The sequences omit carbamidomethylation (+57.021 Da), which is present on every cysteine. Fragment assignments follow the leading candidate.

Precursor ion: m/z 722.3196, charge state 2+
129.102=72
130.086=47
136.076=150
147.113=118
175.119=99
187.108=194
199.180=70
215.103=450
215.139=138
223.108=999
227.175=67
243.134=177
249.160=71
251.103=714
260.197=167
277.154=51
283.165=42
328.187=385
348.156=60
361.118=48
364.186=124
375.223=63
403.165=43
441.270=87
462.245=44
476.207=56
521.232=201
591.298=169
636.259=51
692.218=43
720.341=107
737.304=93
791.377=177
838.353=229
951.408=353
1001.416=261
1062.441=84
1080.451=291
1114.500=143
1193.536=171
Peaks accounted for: y1+ +K (147.11), y2+ +I (260.20), y3+ +D (375.22), y5+ +TD (591.30), y6+ +E (720.34), y7+ +A (791.38), y8+ +C (951.41), y8++ (476.21), y9+ +E (1080.45), y10+ +L (1193.54), b2+ +SY (251.10), b3+ +L (364.19), y1-H2O+ (129.10), y1-NH3+ (130.09), y9-H2O+ (1062.44), a2+ (223.11), int LE-CO (215.14), int LE (243.13), int YL-CO (249.16), int YL (277.15), int ECA (361.12), int LEC (403.17), imm(Y) (136.08)
Putative peptide: SYLECAETDDIK (confident, 99%)
Precursor error: +0.8 ppm | Bond coverage: 9 of 11 | Source protein: Myotrophin (PLOB_00001902, A0ABN8Q7F4) | Protein positions: 103-114
Probably mixed in: DVILYTTDGSSDR, 2+, precursor 721.34. Ions: y1+ (175.12), b2+ (215.10), b3+ (328.19), b4+ (441.27), y5+ (521.23), y6+ (636.26), y7+ (737.30), y8+ (838.35), y9+ (1001.42), y10+ (1114.50)

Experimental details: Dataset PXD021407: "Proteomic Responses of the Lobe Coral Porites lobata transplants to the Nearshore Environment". Sample source (organism): Porites lobata. Sample details: material: coral fragment; extract: host S9 post-mitochondrial protein fraction, tryptic digest. Enzymatic digestion was performed using trypsin. Acquisition details: instrument Q Exactive, fragmentation HCD.